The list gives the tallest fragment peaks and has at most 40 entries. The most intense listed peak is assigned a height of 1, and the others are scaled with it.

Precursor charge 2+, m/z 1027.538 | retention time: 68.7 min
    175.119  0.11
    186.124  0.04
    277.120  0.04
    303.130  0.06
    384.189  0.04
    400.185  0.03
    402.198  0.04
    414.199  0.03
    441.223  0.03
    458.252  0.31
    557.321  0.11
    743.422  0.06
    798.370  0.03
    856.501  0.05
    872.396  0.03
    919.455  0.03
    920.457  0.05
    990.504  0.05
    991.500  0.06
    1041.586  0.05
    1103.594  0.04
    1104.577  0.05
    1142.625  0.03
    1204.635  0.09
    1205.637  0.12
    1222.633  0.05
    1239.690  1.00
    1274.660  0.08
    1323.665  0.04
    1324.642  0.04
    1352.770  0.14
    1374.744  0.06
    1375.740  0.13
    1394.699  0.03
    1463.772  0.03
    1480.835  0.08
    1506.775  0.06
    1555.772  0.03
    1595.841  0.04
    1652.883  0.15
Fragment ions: y1 175.12, b3 303.13, b4-18 384.19, VGDQ internal 400.19, b4 402.20, GDQL internal 414.20, y3-17 441.22, y3 458.25, y4 557.32, y6 743.42, b8-17 798.37, y7 856.50, y9 1041.59, y10 1142.63, y11 1239.69, y12 1352.77, y13 1480.84, y14 1595.84, y15 1652.88
Match: STNVGDQLPTGQLSVVPWR
Confidence in the match: secure
Mods: none
Calculated mass: 2053.0593 Da
Explained intensity: 67%
Source protein: AP-3 complex subunit mu-2 (AP3M2, A0A6J2DJH9)
Species: Zalophus californianus
Precursor neutral mass: 2053.061 Da
Peptide ends: one end was not made by the enzyme

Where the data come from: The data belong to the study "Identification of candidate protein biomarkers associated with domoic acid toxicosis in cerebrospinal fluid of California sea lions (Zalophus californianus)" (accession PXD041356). Sample source (organism): Zalophus californianus. The sample: material: cerebrospinal fluid; setting: stranded animals in rehabilitation, collected post-mortem. Digestion: trypsin. Instrument for these spectra: Orbitrap Fusion Lumos.